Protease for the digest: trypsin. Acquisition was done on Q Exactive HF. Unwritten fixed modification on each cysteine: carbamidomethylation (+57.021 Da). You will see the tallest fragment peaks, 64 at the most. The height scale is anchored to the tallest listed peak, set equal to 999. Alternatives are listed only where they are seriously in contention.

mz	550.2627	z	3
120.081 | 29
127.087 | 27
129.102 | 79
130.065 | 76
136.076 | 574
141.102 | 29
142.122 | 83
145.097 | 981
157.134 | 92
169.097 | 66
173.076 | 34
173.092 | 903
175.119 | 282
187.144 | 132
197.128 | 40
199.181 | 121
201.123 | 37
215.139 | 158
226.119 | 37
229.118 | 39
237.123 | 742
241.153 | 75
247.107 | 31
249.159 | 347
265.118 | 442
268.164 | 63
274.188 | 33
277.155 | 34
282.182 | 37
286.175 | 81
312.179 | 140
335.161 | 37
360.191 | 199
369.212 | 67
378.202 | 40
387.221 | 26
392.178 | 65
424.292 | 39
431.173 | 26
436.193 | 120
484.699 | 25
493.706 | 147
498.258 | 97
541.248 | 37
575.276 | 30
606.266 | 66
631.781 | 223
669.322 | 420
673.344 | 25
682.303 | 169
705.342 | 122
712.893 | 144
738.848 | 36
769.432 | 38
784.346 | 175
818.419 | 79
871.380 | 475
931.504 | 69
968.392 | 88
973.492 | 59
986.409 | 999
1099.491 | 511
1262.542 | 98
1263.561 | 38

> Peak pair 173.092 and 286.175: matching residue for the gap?
The match is leucine or isoleucine (L/I): gap 113.083, residue mass 113.084.

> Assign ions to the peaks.
175.119 (y(1)+), 312.179 (y(2)+), 498.258 (y(3)+), 669.322 (y(5)+), 335.161 (y(5)++), 784.346 (y(6)+), 871.380 (y(7)+), 436.193 (y(7)++), 986.409 (y(8)+), 493.706 (y(8)++), 1099.491 (y(9)+), 1262.542 (y(10)+), 631.781 (y(10)++), 682.303 (y(11)++), 738.848 (y(12)++), 173.092 (b(2)+), 286.175 (b(3)+), 387.221 (b(4)+), 968.392 (y(8)-H2O+), 484.699 (y(8)-H2O++), 541.248 (y(9)-H2O++), 268.164 (b(3)-H2O+), 369.212 (b(4)-H2O+), 145.097 (a(2)+), 187.144 (int. LT-CO), 197.128 (int. LT-H2O), 201.123 (int. ID-CO), 215.139 (int. LT), 229.118 (int. ID), 237.123 (int. TY-CO), 247.107 (int. TY-H2O), 249.159 (int. YI-CO), 265.118 (int. TY), 277.155 (int. YI), 360.191 (int. LTY-H2O), 378.202 (int. LTY), 392.178 (int. YID), 136.076 (Y immonium)

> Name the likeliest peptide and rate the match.
TALTYIDSDGNWHR
Estimated probability: 0.90